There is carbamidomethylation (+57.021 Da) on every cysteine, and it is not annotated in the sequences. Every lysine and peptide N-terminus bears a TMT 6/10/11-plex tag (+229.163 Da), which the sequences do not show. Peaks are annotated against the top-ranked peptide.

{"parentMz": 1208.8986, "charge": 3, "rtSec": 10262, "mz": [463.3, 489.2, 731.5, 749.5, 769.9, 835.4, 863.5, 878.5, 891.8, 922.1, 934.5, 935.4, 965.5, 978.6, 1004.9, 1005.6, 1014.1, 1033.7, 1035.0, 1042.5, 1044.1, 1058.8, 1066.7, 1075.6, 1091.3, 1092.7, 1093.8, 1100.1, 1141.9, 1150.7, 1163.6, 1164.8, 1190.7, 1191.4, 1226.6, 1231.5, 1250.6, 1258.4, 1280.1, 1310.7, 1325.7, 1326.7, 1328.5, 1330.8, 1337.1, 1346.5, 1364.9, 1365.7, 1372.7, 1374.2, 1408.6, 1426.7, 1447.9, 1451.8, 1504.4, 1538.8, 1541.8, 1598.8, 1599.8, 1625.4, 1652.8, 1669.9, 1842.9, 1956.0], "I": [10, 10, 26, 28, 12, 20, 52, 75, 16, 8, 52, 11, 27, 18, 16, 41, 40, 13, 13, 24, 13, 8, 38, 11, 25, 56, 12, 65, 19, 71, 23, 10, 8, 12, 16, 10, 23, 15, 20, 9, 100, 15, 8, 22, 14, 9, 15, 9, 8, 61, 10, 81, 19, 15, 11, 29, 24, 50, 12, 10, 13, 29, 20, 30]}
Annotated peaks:
- 463.3: y2
- 489.2: b3
- 731.5: b5
- 749.5: y5
- 769.9: y14^2
- 835.4: y15^2
- 863.5: y6
- 878.5: b6
- 922.1: b15^2
- 934.5: y7
- 935.4: y7 M+1
- 965.5: b7 or y17^2
- 978.6: b16^2
- 1005.6: y8
- 1014.1: y18^2
- 1033.7: y19-18^2
- 1035.0: b17-18^2
- 1042.5: y19^2
- 1044.1: b17^2
- 1066.7: b8
- 1075.6: y9-17
- 1091.3: y20-18^2
- 1092.7: y9
- 1093.8: y9 M+1
- 1100.1: y20^2
- 1150.7: y21^2
- 1163.6: y10
- 1226.6: b9
- 1231.5: b21^2
- 1250.6: y11
- 1258.4: b22-18^2
- 1280.1: y23^2
- 1310.7: b23^2
- 1325.7: b10
- 1326.7: b10 M+1
- 1330.8: y24^2
- 1372.7: b25-18^2
- 1374.2: y25^2
- 1426.7: b11
- 1447.9: y26^2
- 1451.8: y13
- 1504.4: y27^2
- 1538.8: y14
- 1541.8: b12
- 1598.8: b13
- 1599.8: b13 M+1
- 1625.4: b30^2
- 1652.8: y15-17
- 1669.9: y15 or y30^2
- 1842.9: b15
- 1956.0: b16
Top hit: GSDELFSTCVTN[Deamidated]GPFIMSSNSASAANGNDSK
Match confidence: 98%
PTMs: deamidation on N12 | Theoretical neutral mass: 3623.6762 Da | Matched intensity: 90% | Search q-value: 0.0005 | Order taken from the database: G1-D3, P14-F15, S19-N20, G27-D29

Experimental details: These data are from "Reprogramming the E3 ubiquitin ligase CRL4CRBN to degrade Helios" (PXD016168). organism=Homo sapiens. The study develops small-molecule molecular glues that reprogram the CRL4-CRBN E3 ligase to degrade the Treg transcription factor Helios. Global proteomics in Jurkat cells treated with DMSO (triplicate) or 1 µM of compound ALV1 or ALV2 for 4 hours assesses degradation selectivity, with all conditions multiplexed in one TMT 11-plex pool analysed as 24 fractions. The sample: run type: fraction series; strain: Jurkat; material: cells; health: T-cell acute lymphoblastic leukemia cell line; time: 4 hours; tmt channels: vehicle (DMSO) x3, ALV1 1 µM, ALV2 1 µM; fraction: 14. Protease for the digest: trypsin. Acquisition details: instrument Orbitrap Fusion Lumos, fragmentation CID. The fragment scans are low resolution (about ±0.5 m/z).